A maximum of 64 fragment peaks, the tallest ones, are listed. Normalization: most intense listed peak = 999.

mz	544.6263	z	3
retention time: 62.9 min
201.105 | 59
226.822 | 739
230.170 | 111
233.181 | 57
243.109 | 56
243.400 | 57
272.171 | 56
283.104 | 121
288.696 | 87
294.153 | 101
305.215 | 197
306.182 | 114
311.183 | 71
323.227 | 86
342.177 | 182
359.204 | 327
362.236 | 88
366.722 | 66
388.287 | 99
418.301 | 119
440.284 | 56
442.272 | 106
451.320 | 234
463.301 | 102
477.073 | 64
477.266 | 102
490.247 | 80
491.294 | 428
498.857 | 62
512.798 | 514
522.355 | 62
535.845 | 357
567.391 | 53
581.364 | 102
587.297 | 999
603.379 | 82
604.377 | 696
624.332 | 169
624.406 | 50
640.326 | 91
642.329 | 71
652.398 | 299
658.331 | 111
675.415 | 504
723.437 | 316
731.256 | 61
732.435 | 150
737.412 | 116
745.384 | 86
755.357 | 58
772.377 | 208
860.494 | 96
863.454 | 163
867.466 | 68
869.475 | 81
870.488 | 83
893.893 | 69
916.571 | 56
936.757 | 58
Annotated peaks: 359.204 y3 +PSR, 490.247 y4 +M, 587.297 y5 +P, 294.153 y5^2, 658.331 y6 +A, 772.377 y7 +N, 491.294 b1 +[+304.2071]-W, 604.377 b2 +L, 675.415 b3 +A, 732.435 b4 +G, 860.494 b5 +Q, 342.177 y3-NH3, 640.326 y6-H2O, 755.357 y7-NH3, 463.301 a1, 243.109 QN internal, 305.215 whole tag
Peptide call: [+304.2071]-WLAGQNAPMPSR
Estimated confidence: 0.99
Calculated monoisotopic mass: 1630.8574 Da
Precursor mass error: -0.2 ppm
Share of listed intensity explained: 45%
Bonds covered: 9 of 11
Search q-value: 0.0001

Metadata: Digestion enzyme: trypsin. The spectra were recorded on Orbitrap Fusion Lumos.